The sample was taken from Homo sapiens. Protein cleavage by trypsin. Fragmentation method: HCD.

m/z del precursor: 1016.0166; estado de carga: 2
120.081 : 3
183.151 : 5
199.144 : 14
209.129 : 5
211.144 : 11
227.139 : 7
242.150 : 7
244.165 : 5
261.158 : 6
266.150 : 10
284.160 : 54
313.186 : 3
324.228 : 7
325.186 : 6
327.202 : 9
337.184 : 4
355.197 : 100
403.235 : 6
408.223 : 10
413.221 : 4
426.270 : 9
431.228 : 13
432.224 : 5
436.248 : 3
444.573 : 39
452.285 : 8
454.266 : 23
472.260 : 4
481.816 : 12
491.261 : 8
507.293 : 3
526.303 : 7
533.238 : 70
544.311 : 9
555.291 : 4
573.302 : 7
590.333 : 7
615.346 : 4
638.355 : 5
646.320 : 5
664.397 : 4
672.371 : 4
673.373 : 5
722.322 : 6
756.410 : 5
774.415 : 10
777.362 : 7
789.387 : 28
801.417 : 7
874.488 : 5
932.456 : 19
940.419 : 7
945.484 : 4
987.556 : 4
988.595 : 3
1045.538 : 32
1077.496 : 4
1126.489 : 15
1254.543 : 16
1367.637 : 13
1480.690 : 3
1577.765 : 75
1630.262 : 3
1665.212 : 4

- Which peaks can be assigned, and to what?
  533.238 is y4, 646.320 is y5 +I, 777.362 is y6 +M, 940.419 is y7 +Y, 1126.489 is y9 +GE, 1254.543 is y10 +Q, 1367.637 is y11 +I, 1577.765 is y13 +PL, 789.387 is y13++, 227.139 is b2 +(ac)-AI, 284.160 is b3 +G, 355.197 is b4 +A, 454.266 is b5 +V, 664.397 is b7 +PL, 209.129 is b2-H2O, 266.150 is b3-H2O, 337.184 is b4-H2O, 199.144 is a2, 327.202 is a4, 426.270 is a5, 183.151 is int PL-CO, 211.144 is int PL, 242.150 is int IQ, 324.228 is int PLI, 325.186 is int GAVP, 452.285 is int PLIQ

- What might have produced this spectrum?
  1) (ac)-AIGAVPLIQGEYMIPC(cam)EK (prob. 99%)

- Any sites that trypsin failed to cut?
  No missed sites.

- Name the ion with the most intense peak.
  What appears at m/z 355.197 is b4, namely the first 4 residues (AIGA), charge 1+.

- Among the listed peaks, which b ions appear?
  b2, b3, b4, b5 and b7.